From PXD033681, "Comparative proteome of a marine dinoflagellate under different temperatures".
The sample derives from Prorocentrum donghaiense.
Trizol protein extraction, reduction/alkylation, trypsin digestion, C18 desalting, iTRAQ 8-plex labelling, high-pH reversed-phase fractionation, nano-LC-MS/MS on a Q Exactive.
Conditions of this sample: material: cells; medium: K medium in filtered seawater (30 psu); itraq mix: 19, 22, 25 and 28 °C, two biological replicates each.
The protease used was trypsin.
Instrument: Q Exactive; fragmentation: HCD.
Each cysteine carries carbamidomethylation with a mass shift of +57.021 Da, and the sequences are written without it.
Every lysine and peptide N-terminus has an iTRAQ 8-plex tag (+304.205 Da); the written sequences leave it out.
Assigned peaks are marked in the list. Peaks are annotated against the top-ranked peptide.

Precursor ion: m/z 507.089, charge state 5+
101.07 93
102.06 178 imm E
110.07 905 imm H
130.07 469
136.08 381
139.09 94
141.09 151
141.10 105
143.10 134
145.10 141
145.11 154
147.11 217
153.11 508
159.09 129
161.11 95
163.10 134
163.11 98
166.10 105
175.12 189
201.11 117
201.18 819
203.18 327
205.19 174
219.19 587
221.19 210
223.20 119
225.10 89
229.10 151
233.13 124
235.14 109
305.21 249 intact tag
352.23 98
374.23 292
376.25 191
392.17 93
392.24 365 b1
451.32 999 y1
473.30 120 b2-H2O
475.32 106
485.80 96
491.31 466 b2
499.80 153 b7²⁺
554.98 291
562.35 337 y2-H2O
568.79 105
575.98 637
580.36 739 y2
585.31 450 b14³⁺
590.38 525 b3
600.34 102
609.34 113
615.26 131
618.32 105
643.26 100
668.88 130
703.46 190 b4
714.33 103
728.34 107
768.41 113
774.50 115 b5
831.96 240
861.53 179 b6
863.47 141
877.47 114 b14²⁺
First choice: SVVLASHLGRPDGCVVEK
Confidence: 99%
Mods: only the fixed ones; Formula: C96[13C]14H187N31[15N]2O32S; Explained intensity: 40%